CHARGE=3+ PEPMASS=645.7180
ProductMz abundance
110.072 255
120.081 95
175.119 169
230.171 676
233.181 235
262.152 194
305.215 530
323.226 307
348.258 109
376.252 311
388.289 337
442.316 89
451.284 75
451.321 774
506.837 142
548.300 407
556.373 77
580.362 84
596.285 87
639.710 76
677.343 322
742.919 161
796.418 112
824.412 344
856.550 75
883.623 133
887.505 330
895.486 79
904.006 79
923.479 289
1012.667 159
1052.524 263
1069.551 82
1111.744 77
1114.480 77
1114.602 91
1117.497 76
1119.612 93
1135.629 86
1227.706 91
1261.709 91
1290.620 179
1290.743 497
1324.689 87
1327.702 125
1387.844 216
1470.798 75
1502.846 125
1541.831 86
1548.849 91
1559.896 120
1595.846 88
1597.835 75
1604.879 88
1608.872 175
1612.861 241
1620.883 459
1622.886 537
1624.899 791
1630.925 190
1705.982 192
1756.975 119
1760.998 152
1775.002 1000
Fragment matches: no ion series assigned
Possible identities: unidentified

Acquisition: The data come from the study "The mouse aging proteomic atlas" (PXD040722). The sample under study is from Mus musculus. Experimental condition: strain: C57BL/6J; genotype: wild type; mixed in run: ages 6, 15, 24 and 30 months. enzyme=trypsin. Which instrument? Orbitrap Fusion Lumos.